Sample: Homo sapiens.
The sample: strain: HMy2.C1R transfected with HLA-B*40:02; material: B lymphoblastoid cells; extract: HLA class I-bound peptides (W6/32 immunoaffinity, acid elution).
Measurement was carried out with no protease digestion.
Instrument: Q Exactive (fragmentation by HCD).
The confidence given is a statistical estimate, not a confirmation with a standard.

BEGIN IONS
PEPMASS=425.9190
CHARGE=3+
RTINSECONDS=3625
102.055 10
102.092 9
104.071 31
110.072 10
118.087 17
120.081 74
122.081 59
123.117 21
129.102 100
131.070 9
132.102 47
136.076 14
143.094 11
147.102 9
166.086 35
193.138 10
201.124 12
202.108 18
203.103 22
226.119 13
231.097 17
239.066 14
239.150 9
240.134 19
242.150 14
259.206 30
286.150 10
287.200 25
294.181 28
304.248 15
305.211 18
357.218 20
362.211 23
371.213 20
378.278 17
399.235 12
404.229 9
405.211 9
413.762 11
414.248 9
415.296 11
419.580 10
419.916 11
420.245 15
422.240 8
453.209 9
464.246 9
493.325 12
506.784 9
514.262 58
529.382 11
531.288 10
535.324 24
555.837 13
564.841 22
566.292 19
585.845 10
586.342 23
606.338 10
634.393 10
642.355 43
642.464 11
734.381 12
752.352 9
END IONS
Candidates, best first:
  RELDKVLQKF, probability 0.99
Mods: none | Calculated mass: 1274.7347 Da | Precursor error: +0.4 ppm | Matched intensity: 33% | Cleavages seen: 8 of 9 | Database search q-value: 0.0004 | Taxon: Homo sapiens | Precursor neutral mass: 1274.735 Da | Residues whose order the peaks leave open: R1-E2
Interpreted peaks: 102.055 (imm(E)), 120.081 (imm(F)), 166.086 (y1), 286.150 (b2), 294.181 (y2), 362.211 (b6-H2O(2+)), 371.213 (b6(2+)), 399.235 (b3), 404.229 (y3-H2O), 405.211 (y3-NH3), 419.916 (prec-H2O(3+)), 420.245 (prec-NH3(3+)), 422.240 (y3), 514.262 (b4), 535.324 (y4), 555.837 (b9(2+)), 634.393 (y5), 642.355 (b5)